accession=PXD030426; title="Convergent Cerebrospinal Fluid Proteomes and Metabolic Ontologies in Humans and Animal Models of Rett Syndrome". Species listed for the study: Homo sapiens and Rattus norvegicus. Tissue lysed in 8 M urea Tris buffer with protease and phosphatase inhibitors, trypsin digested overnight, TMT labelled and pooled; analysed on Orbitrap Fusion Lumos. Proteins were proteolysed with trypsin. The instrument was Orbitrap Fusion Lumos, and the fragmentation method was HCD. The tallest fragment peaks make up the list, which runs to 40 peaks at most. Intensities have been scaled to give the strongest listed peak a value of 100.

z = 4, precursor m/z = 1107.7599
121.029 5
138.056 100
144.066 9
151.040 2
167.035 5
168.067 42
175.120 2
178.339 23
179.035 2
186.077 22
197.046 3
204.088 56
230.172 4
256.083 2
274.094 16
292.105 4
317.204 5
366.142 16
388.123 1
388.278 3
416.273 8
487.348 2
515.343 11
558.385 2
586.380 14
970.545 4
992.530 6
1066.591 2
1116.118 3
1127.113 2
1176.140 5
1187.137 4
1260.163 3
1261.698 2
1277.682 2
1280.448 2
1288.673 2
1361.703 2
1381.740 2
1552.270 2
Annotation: 175.120 is y1, 317.204 is b1, 416.273 is b2, 515.343 is b3, 586.380 is b4, 970.545 is b8, 388.278 is a2, 487.348 is a3, 558.385 is a4, 138.056 is oxonium HexNAc fragment, 144.066 is oxonium HexNAc fragment, 168.067 is oxonium HexNAc-2H2O, 186.077 is oxonium HexNAc-H2O, 204.088 is oxonium HexNAc, 274.094 is oxonium NeuAc-H2O, 292.105 is oxonium NeuAc, 366.142 is oxonium HexHexNAc, 1176.140 is Y1 2+, 1277.682 is Y2 2+, 230.172 is whole tag
Peptide call: [TMT6plex]-SVVAPATDGGLN[Glycan:HexNAc5Hex6NeuAc1]LTSTFLR as its M+1 isotope
P(correct): 90%
Next best: nothing close
Modified residues: a TMT 6/10/11-plex tag on the N-terminus and an N-glycan of composition HexNAc5Hex6NeuAc1 on N12
Elemental formula: C179[13C]4H301N30[15N]O93
Theoretical neutral mass: 4425.9881 Da
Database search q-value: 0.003
Protein's organism: Homo sapiens
Measured neutral mass: 4427.010 Da (M+1 peak)